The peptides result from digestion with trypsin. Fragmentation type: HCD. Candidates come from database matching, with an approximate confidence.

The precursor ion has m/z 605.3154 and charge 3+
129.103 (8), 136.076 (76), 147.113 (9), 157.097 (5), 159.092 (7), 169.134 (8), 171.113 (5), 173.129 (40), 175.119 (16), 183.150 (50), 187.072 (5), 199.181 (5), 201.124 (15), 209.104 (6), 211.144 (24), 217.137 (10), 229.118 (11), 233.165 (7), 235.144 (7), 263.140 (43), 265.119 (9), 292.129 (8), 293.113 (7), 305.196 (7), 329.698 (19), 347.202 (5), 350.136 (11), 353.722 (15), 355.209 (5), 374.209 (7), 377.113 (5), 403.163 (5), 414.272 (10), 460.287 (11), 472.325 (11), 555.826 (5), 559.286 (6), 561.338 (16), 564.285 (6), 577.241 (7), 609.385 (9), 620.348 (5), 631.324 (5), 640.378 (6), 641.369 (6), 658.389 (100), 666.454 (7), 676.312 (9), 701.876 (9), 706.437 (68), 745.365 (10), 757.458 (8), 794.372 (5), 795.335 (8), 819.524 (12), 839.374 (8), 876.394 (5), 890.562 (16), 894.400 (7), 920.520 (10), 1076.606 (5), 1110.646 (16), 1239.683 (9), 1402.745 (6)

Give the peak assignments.
imm. Y (136.076); y1 (175.119); a2 (217.137); y6^2 (329.698); y3 (347.202); y4 (460.287); y5 (561.338); y6-18 (640.378); y6-17 (641.369); y6 (658.389); y7 (757.458); b8 (795.335); b9-18 (876.394); b9 (894.400); y8 (920.520); y10 (1076.606)

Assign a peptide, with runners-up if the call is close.
IMGESYGGVYVPTLTAR, probability 90%

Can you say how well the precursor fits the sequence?
Calculation gives m/z 605.3100, hence an error of +9.0 ppm.

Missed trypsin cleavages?
It has none.